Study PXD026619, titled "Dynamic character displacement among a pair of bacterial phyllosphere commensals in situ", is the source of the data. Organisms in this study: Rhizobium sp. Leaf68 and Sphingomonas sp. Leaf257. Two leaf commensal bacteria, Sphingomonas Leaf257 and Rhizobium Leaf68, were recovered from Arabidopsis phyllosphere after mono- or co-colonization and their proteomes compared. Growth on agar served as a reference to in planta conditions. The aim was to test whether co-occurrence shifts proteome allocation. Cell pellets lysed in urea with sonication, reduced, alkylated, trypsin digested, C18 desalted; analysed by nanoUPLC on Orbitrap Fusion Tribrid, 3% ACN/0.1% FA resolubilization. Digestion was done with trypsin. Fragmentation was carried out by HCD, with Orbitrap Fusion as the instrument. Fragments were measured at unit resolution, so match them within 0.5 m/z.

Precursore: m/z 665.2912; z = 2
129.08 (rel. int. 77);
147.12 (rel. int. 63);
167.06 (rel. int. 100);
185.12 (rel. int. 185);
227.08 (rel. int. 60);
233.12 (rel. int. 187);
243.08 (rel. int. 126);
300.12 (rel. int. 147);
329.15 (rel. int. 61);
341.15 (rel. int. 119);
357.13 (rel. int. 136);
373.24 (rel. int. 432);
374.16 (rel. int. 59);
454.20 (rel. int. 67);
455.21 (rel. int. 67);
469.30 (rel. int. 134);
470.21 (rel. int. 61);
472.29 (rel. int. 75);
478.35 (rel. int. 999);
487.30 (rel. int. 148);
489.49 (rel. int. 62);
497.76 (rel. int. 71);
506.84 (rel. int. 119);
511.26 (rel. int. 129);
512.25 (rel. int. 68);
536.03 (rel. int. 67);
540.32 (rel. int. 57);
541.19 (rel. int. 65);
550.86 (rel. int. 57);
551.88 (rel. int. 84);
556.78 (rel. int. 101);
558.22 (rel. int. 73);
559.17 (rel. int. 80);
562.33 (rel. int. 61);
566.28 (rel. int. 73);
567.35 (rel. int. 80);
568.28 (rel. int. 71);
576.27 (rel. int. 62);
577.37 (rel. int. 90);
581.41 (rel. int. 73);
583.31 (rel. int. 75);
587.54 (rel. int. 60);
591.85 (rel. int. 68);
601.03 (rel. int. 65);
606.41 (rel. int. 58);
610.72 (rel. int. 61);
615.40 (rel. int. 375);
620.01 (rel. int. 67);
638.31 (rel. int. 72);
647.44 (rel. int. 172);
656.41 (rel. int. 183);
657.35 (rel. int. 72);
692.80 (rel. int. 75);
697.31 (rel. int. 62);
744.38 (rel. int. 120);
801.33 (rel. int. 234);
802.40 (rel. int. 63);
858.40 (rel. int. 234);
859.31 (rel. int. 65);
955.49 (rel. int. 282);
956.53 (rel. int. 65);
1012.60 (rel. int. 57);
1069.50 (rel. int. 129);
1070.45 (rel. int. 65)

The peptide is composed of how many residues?
14 residues.

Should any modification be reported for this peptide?
No modifications to list.

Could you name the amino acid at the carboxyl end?
It is lysine (K).

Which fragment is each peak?
129.08 [y1-H2O], 147.12 [y1], 233.12 [a2], 243.08 [b2-H2O], 300.12 [b3-H2O], 357.13 [b4-H2O], 373.24 [y3], 374.16 [y3 isotope], 454.20 [b5-H2O], 469.30 [y4-H2O or y10-H2O++], 472.29 [b5], 478.35 [y10++], 487.30 [y4], 506.84 [y11++], 511.26 [b6-H2O], 540.32 [y5-H2O], 615.40 [y6], 656.41 [precursor-H2O++], 697.31 [b8-H2O], 744.38 [y7], 801.33 [y8], 802.40 [y8 isotope], 858.40 [y9], 859.31 [y9 isotope], 955.49 [y10], 956.53 [y10 isotope], 1012.60 [y11], 1069.50 [y12], 1070.45 [y12 isotope]

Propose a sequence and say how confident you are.
- EMGGPGGEGANPEK [very high, 99%]

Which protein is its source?
Organic hydroperoxide resistance protein (HKX05_00075, A0A147HX37, Sphingomonas sanguinis), residues 37 to 50; it is shared, with other genes numbering 1.

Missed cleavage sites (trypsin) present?
No site was missed.

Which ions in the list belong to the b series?
b5.